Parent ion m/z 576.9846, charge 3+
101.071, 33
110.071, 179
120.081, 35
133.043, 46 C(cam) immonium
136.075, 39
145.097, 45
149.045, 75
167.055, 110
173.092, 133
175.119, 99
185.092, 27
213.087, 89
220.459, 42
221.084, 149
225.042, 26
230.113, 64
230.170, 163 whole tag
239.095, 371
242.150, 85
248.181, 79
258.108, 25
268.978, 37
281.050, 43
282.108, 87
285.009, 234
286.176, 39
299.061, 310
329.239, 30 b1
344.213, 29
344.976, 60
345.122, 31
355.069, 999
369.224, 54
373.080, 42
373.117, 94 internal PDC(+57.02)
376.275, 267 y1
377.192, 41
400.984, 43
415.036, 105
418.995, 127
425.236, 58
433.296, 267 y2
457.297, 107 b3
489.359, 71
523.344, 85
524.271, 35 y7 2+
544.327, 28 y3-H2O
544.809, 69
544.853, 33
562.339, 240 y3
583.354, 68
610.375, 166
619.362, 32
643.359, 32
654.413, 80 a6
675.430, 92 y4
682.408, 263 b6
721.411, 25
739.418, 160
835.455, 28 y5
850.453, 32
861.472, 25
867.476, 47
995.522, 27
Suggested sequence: (+229.16)-VGAPGAPDC(+57.02)LEGK(+229.16) (prob. 0.99)
Modified residues: a TMT 6/10/11-plex tag on the N-terminus, carbamidomethylation on C9 and a TMT 6/10/11-plex tag on K13 | Theoretical neutral mass: 1727.9282 Da | Precursor mass error: +2.2 ppm | Matched intensity: 26% | Cleavages seen: 8 of 12 | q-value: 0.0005

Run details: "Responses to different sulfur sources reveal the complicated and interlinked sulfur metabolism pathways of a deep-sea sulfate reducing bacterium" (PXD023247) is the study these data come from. The material is from Oceanidesulfovibrio marinus. Recorded for this sample: run type: fraction series; strain: CS1; material: cells. The digestion used trypsin. Mass spectrometer: Q Exactive Plus. Fragmentation method: HCD.